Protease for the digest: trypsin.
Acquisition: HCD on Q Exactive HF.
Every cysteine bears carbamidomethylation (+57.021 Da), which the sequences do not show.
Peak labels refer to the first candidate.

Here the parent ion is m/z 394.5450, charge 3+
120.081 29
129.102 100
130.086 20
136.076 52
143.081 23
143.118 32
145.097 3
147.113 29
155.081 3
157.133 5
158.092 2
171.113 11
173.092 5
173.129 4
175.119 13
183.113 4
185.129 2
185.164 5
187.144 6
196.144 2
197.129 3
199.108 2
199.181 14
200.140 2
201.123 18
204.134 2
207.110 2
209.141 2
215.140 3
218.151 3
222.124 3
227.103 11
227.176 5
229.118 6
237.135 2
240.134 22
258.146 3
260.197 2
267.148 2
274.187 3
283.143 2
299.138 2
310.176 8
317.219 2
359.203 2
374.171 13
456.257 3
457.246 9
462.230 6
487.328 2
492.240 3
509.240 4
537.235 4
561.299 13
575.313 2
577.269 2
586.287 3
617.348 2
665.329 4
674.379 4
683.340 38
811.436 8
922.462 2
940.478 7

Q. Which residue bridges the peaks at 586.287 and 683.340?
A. It works out to 97.053, which fits proline (P) (residue mass 97.053).

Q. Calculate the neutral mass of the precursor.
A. Subtract 1.00728 from the m/z and multiply the result by 3: 1180.613 Da.

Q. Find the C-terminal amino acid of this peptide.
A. K, that is, lysine.

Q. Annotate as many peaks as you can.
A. 147.11 y1 +K, 310.18 y2 +Y, 457.25 y3 +F, 586.29 y4 +E, 683.34 y5 +P, 811.44 y6 +K, 940.48 y7 +E, 143.08 b2 +AA, 129.10 y1-18, 130.09 y1-17, 665.33 y5-18, 922.46 y7-18, 462.23 y7-17(2+), 374.17 int(PEF), 537.24 int(PEFY), 120.08 immonium F, 136.08 immonium Y

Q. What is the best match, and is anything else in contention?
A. AAVEKPEFYK (very high, 99%)

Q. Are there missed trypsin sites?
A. No.

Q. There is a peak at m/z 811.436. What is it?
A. m/z 811.436 = y6; the last 6 residues (KPEFYK), charge 1+.

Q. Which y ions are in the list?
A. y1, y2, y3, y4, y5, y6 and y7.

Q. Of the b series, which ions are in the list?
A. b2.